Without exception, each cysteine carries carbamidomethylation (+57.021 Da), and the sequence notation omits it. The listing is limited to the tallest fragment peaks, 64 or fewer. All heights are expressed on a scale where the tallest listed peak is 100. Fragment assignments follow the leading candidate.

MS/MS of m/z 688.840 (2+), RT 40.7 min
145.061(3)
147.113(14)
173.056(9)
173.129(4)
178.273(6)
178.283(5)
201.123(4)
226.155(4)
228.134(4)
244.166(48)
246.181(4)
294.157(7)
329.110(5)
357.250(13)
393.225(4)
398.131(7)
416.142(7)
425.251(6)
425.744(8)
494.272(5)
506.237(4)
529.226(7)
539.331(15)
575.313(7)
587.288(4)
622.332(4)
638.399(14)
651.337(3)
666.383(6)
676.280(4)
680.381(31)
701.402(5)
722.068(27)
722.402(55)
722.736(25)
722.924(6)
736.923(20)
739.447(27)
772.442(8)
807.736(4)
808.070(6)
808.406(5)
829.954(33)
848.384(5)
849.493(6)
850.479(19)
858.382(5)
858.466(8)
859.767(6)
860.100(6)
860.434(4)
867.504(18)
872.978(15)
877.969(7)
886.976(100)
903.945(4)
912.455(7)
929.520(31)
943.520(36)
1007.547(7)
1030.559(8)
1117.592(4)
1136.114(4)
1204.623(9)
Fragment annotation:
147.113	y1
244.166	y2
357.250	y3
701.402	y6
943.520	y8
1030.559	y9
1117.592	y10
1204.623	y11
173.056	b1
676.280	b6
226.155	y2-H2O
329.110	b3-H2O
416.142	b4-H2O
529.226	b5-H2O
145.061	a1
Best candidate: (carb)-ESSSLECIAIPK, 0.90
PTMs: carbamylation on the N-terminus | Formula: C57H97N15O22S | Monoisotopic mass: 1375.6653 Da | Matched intensity: 22% | Cleavages seen: 8 of 11 | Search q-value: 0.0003 | Protein: E3 SUMO-protein ligase ZNF451 (ZNF451, Q9Y4E5) | Organism: Homo sapiens | Order taken from the database: L5-E6, C7-A9

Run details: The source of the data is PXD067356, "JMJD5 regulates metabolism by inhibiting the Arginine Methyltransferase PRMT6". Species in the dataset: Homo sapiens and Mus musculus. Sample conditions: genotype: JMJD5 catalytically dead mutant. Digestion protease: trypsin. Mass spectrometer: Orbitrap Fusion Lumos. Fragmentation method: HCD.